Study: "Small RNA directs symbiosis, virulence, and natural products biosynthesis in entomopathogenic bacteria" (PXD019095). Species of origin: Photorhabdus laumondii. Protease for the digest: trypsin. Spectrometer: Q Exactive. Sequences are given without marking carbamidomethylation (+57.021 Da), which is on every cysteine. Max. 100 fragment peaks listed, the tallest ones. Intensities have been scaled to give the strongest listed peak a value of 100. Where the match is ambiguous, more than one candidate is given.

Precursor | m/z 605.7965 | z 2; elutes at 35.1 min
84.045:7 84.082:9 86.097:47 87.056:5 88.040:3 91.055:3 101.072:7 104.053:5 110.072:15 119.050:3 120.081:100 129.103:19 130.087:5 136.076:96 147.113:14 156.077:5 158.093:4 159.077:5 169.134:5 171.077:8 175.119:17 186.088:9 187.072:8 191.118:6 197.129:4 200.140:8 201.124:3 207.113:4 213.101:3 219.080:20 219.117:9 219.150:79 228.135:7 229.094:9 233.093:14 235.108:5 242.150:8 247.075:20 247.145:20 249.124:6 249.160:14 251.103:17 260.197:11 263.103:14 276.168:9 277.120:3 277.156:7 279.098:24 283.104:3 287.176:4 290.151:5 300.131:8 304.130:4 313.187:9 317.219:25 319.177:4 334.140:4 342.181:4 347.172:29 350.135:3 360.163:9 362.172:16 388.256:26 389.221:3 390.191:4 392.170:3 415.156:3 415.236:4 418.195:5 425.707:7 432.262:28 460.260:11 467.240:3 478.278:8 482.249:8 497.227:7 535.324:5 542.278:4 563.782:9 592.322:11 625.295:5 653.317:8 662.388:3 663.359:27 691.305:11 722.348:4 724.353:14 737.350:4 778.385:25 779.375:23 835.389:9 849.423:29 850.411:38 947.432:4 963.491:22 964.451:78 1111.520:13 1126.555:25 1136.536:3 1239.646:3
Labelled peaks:
- y1, 175.119
- y4, 478.278
- y5, 592.322
- y6, 663.359
- y7, 778.385
- y8, 849.423
- y9, 964.451
- y10, 1111.520
- b2, 247.145
- b3, 362.172
- y1-NH3, 158.093
- y9-NH3, 947.432
- a2, 219.150
- internal-FDA, 334.140
- imm N, 87.056
- imm D, 88.040
- imm F, 120.081
- y7 13C, 779.375
Candidate: VFDADANGFVR [0.99]
Molecular formula: C54H79N15O17
Theoretical neutral mass: 1209.5778 Da
Precursor mass error: +0.5 ppm
Backbone bonds with an ion: 8 of 10
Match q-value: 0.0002
Protein's organism: Photorhabdus laumondii
Precursor neutral mass: 1209.578 Da